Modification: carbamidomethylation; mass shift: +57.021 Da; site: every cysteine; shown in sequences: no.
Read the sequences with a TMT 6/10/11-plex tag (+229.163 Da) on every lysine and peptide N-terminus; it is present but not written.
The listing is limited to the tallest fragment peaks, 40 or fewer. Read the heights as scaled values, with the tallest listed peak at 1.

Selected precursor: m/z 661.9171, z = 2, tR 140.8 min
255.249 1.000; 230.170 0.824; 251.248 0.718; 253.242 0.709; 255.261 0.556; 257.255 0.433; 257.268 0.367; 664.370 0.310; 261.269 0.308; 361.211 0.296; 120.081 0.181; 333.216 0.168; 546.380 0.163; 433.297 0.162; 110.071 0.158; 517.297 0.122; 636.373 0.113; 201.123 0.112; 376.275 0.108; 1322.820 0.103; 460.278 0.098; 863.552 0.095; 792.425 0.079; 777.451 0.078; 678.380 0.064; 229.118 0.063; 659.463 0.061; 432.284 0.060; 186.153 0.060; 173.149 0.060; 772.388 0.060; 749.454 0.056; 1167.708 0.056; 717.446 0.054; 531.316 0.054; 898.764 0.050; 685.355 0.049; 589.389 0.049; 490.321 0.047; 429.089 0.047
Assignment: MVGFIIGK - firm, 99%
Chemical formula: C57[13C]8H109N11[15N]2O13S | Theoretical neutral mass: 1321.8198 Da | Backbone bonds with an ion: 7 of 7 | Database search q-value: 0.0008 | From protein: Far upstream element (FUSE) binding protein 3 (A0A3Q2GME0) | Residues: 97-104 | Organism: Cyprinodon variegatus | Observed mass: 1321.820 Da | Stretches of unproven order: none
Ion assignments:
* 376.275 = y1
* 433.297 = y2
* 546.380 = y3
* 659.463 = y4
* 863.552 = y6
* 432.284 = y6++
* 361.211 = b1
* 460.278 = b2
* 517.297 = b3
* 664.370 = b4
* 777.451 = b5
* 333.216 = a1
* 636.373 = a4
* 749.454 = a5
* 1322.820 = precursor
* 120.081 = F immonium
* 230.170 = tag ion

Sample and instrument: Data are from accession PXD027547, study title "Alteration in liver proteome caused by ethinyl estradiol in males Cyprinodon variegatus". Sample species: Cyprinodon variegatus. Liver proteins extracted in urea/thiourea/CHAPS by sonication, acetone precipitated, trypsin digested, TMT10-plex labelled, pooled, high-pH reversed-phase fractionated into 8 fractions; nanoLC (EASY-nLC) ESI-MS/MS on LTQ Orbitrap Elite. Experimental condition: run type: fraction series; material: liver; sex: male; TMT mix: 5 ethinyl estradiol 100 ng/L pools and 5 solvent control (DMSO) pools; time: 7 days exposure. Enzyme used for proteolysis: trypsin. The instrument in this experiment was LTQ Orbitrap Elite.